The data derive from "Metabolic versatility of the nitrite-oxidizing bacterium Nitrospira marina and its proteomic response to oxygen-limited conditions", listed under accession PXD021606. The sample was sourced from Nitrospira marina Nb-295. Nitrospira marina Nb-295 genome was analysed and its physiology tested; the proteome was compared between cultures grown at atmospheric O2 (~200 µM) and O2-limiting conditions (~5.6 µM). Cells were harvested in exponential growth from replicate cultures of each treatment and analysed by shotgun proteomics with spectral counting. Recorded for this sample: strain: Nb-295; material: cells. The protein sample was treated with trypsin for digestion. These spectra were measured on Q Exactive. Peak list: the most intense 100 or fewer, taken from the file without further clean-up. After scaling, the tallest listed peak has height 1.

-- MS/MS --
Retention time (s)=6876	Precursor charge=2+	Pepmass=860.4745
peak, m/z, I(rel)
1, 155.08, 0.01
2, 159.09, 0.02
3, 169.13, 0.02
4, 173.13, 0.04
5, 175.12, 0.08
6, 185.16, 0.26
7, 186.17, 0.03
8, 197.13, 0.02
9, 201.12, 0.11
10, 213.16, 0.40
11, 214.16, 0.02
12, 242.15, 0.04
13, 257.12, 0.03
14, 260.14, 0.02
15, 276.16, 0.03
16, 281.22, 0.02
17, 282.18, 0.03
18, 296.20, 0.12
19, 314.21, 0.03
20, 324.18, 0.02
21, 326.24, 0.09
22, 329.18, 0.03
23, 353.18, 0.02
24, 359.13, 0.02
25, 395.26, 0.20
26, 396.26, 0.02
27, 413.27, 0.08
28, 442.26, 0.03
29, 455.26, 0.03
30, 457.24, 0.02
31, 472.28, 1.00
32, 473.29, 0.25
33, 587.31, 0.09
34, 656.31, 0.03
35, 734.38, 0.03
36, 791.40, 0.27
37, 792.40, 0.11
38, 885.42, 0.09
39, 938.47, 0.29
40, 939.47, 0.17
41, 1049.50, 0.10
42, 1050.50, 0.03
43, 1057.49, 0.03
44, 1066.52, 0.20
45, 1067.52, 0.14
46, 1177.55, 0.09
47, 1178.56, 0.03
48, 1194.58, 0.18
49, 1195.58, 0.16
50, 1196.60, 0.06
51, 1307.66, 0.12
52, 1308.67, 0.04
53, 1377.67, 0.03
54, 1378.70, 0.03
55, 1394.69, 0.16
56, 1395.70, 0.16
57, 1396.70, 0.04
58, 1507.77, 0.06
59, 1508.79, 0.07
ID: VLLSLPTDLYETISR (good, 85%); another sequence or form (speculative, 15%)
Modified residues: none
Molecular formula: C78H130N18O25
Calculated mass: 1718.9455 Da
Precursor mass error: -6.4 ppm
Share of listed intensity explained: 43%
Cleavages seen: 5 of 14
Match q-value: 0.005
Precursor neutral mass: 1718.934 Da
Stretches of unproven order: V1-L2, P6-S14
Explained peaks: 175.12 y1 +R; 1194.58 y10; 1307.66 y11 +L; 1394.69 y12 +S; 1507.77 y13 +L; 213.16 b2 +VL; 326.24 b3 +L; 413.27 b4 +S; 587.31 y5-H2O; 1177.55 y10-NH3; 1377.67 y12-NH3; 395.26 b4-H2O; 185.16 a2; 296.20 int. LLS-H2O; 314.21 int. LLS; 186.17 a2 iso1; 214.16 b2 iso1; 396.26 b4-H2O iso1; 1178.56 y10-NH3 iso1; 1195.58 y10 iso1; 1308.67 y11 iso1; 1395.70 y12 iso1; 1396.70 y12 iso2; 1508.79 y13 iso1